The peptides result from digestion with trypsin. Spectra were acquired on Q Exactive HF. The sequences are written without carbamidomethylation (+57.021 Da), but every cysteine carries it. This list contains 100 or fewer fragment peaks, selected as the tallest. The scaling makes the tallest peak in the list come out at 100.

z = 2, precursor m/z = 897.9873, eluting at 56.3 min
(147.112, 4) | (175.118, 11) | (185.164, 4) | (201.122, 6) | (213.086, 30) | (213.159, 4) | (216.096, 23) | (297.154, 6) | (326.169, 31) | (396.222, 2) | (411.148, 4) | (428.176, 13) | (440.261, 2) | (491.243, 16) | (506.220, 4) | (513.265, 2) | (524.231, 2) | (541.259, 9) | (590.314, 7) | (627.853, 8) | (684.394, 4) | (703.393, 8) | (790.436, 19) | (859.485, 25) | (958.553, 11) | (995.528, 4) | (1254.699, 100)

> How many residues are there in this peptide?
Length: 18 residues.

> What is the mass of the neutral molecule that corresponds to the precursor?
In daltons, 1793.960, from (m/z − 1.00728) × 2.

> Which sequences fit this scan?
TNPDLPAQVGVLVGTDAK
Reliability: 0.99

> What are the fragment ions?
147.112  y1
185.164  VL-28 internal
201.122  y2-17
213.086  PD internal
213.159  VL internal
216.096  b2
297.154  PAQ internal
326.169  PDL internal
396.222  PAQV internal
411.148  b4-17
428.176  b4
491.243  y5
513.265  a5
524.231  b5-17
541.259  b5
590.314  y6
627.853  y13^2+
684.394  y14^2+
703.393  y7
790.436  y16^2+
859.485  y9
958.553  y10
1254.699  y13

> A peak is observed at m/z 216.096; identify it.
The peak at m/z 216.096 is b2: the first 2 residues (TN), charge 1+.

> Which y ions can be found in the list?
y1, y5, y6, y7, y9, y10, y13, y14 and y16.

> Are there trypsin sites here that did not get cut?
Zero.